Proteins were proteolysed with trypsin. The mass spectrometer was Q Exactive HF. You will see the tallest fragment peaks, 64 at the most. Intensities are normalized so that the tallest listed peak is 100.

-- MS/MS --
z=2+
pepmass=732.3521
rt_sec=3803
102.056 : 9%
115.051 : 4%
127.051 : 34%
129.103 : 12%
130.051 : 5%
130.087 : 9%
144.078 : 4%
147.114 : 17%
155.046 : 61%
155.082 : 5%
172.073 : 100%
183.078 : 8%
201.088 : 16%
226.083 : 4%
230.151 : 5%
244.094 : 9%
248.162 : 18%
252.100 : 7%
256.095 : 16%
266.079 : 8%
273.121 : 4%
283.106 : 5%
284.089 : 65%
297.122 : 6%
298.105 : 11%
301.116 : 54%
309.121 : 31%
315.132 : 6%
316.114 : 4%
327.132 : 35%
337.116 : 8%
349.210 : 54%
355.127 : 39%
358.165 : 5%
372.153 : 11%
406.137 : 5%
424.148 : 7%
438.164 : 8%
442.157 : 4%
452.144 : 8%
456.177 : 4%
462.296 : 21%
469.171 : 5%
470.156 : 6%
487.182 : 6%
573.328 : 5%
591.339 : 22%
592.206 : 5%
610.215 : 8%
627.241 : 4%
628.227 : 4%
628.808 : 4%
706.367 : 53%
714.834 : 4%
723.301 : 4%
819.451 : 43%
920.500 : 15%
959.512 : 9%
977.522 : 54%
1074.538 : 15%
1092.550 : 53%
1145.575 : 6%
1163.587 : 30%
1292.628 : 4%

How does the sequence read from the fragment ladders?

Precursor (2+) at m/z 732.3521: neutral mass 1462.690 Da.

y ions, from the C-terminus, starting at water plus a proton (19.018):
y1 147.114: +128.096 = K
y2 248.162: +101.048 = T
y3 349.210: +101.048 = T
y4 462.296: +113.086 = L/I
y5 591.339: +129.043 = E
y6 706.367: +115.028 = D
y7 819.451: +113.084 = L/I
y8 920.500: +101.049 = T
y9 977.522: +57.022 = G
y10 1092.550: +115.028 = D
y11 1163.587: +71.037 = A
y12 1292.628: +129.041 = E
From the end of the y ladder to the whole peptide (MH+): 171.07 = a gap that could be G + N

The b ladder begins at 1.007 (a proton) and is read from the N-terminus:
b2 172.073: +171.066 = a gap that could be G + N
b3 301.116: +129.043 = E
b4 372.153: +71.037 = A
b5 487.182: +115.029 = D

From these steps alone: (171.066 Da)EADGTLDELTTK. L stands for leucine or isoleucine, which have the same mass.

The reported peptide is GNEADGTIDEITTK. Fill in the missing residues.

GN accounts for the 171.066 gap (calc. 171.064).
Calculated mass 1462.679 Da; observed 1462.690 Da.

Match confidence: 99%
Marked peaks: 172.07 b2, 284.09 b3-NH3, 155.05 b2-NH3, 977.52 y9, 349.21 y3, 301.12 b3, 706.37 y6, 1092.55 y10, 819.45 y7, 355.13 b4-NH3, 1163.59 y11, 591.34 y5, 462.30 y4, 248.16 y2, 147.11 y1, 201.09 EA internal, 920.50 y8, 1074.54 y10-H2O, 129.10 y1-H2O, 298.11 EAD-H2O internal, 372.15 b4, 244.09 NE internal, 959.51 y9-H2O, 130.09 y1-NH3, 102.06 imm. E, 183.08 EA-H2O internal, 470.16 b5-NH3, 1145.58 y11-H2O, 487.18 b5, 297.12 NEA-H2O internal, 315.13 NEA internal, 230.15 y2-H2O, 283.11 b3-H2O, 358.17 IDE internal, 469.17 b5-H2O, 573.33 y5-H2O, 226.08 NE-H2O internal, 316.11 EAD internal, 273.12 a3, 144.08 a2, 1292.63 y12, 628.23 b7-NH3, 627.24 b7-H2O